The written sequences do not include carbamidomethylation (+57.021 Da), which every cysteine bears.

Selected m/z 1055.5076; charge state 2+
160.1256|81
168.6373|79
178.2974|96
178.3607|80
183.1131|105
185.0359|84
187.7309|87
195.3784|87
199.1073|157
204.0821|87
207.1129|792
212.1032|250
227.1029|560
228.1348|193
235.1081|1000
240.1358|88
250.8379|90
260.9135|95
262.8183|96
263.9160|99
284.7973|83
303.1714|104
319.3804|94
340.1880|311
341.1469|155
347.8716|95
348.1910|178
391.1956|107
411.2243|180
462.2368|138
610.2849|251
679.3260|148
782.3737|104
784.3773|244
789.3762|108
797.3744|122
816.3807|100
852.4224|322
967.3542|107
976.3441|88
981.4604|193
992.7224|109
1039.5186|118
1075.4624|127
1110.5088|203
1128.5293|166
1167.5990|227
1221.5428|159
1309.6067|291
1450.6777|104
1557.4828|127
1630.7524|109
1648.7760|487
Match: AYINPELAQEEKNKGNEY (0.90)
Mods: none; Formula: C92H140N24O33; Share of listed intensity explained: 63%; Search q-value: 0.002; Protein match: Stress-induced-phosphoprotein 1 (sti-1, O16259); Location: 133-150; Protein's organism: Caenorhabditis elegans; Observed mass: 2109.001 Da; Residues the ladder does not order: A1-Y2, P5-L7, A8-Q9, K12-N13, K14-Y18
Peaks accounted for: 199.1073 (internal PE-CO) | 207.1129 (a2) | 212.1032 (internal NP) | 227.1029 (internal PE) | 228.1348 (internal IN) | 235.1081 (b2) | 340.1880 (internal PEL) | 341.1469 (internal NPE) | 348.1910 (b3) | 391.1956 (internal YIN) | 411.2243 (internal PELA) | 462.2368 (b4) | 610.2849 (y5) | 816.3807 (y14-NH3(2+)) | 852.4224 (y7) | 981.4604 (y8) | 1110.5088 (y9) | 1221.5428 (y10-NH3) | 1309.6067 (y11) | 1630.7524 (y14-H2O) | 1648.7760 (y14)

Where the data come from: The sample derives from Caenorhabditis elegans. Conditions of this sample: strain: syp-4::ha(ie29); gfp::cosa-1(meIs8); genotype: HA-tagged SYP-4, GFP-tagged COSA-1; material: meiotic nuclei from germline; time: young adult (48 hours after L1); medium: peptone-enriched nematode growth medium with E. coli OP50; treatment: bait: anti-HA antibody (SYP-4::HA); extract: anti-HA immunoprecipitation, in-gel digestion. Proteins were proteolysed with chymotrypsin.